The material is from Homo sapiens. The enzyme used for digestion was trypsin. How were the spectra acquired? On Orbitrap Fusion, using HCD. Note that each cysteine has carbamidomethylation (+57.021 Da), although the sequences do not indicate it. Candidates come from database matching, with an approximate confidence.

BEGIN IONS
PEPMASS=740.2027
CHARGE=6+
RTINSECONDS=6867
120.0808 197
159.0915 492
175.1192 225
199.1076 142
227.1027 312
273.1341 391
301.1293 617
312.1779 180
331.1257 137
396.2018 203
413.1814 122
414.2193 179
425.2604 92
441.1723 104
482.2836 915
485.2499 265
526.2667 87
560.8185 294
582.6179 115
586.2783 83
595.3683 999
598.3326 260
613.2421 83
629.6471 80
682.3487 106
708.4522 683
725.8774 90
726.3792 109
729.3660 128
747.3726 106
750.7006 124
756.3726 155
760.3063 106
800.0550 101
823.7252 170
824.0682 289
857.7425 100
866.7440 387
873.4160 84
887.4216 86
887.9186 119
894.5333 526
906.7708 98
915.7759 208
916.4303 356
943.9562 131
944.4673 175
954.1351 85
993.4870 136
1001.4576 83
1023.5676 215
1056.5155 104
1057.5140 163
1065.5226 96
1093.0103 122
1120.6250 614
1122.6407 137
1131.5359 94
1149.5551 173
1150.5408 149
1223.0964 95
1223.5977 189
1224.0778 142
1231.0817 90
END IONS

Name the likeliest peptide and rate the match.
- HYIAIMAAARHQCSYLVGSHMAEFLQTGGDPEWLLGLHR (confidence 99%)

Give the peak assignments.
y5 595.3683
y4 482.2836
y6 708.4522
b2 301.1293
y9 1120.6250
y7 894.5333
W immonium 159.0915
a2 273.1341
b23+++ 866.7440
internal PE 227.1027
y9++ 560.8185
b4 485.2499
b5 598.3326
y1 175.1192
y8 1023.5676
b24+++ 915.7759
b3-H2O 396.2018
F immonium 120.0808
y2 312.1779
b3 414.2193
b22+++ 823.7252
b20+++ 756.3726
internal PE-CO 199.1076
internal TGGD 331.1257
b17++ 993.4870
b16++ 943.9562
b6 729.3660
internal PEW 413.1814
b15++ 13C 887.9186
y13++ 13C 726.3792
b12++ 682.3487
b19-H2O++ 1056.5155
b21+++ 800.0550
b19++ 1065.5226
y3 425.2604
y13++ 725.8774
internal PEWL 526.2667
b15++ 887.4216
b16+++ 629.6471

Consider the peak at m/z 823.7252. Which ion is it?
Peak m/z 823.7252 -> b22+++: the first 22 residues (HYIAIMAAARHQCSYLVGSHMA), charge 3+.

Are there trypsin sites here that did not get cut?
Missed cleavages: 1; C-terminal to R10.

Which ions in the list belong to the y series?
y1, y2, y3, y4, y5, y6, y7, y8, y9 and y13.